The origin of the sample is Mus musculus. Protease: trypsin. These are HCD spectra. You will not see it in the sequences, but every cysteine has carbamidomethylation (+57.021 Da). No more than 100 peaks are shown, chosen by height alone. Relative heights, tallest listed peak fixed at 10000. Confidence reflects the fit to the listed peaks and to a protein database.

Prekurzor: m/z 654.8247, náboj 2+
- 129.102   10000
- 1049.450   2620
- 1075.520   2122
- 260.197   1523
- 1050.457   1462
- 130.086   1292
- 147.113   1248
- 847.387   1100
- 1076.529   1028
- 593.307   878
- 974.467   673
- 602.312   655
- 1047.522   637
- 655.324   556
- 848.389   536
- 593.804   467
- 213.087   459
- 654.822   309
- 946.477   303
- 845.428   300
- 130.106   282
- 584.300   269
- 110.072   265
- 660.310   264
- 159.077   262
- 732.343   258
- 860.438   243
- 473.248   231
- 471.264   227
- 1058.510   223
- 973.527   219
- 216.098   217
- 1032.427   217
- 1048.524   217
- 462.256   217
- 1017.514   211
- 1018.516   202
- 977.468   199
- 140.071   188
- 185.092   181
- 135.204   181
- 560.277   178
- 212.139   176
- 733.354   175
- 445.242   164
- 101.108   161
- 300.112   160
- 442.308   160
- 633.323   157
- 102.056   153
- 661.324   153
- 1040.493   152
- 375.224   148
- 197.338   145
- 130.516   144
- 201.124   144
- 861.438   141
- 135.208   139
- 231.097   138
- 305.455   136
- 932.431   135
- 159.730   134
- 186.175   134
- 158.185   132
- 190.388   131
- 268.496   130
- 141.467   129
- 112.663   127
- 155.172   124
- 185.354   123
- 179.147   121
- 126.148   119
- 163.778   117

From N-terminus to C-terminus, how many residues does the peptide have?
12 residues.

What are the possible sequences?
RSQTSTADSDLK, 99%

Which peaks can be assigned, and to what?
129.102,y1-H2O
1049.450,b10
260.197,y2
1050.457,b10 isotope
130.086,y1-NH3
147.113,y1
847.387,b8
848.389,b8 isotope
654.822,precursor²⁺
130.106,y1-H2O isotope
732.343,y7-NH3
473.248,b4
1032.427,b10-NH3
462.256,y4
560.277,b5
101.108,K immonium
661.324,b6
375.224,y3

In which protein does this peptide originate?
MAP/microtubule affinity-regulating kinase 3 (Mark3, Q03141), residues 435 to 446.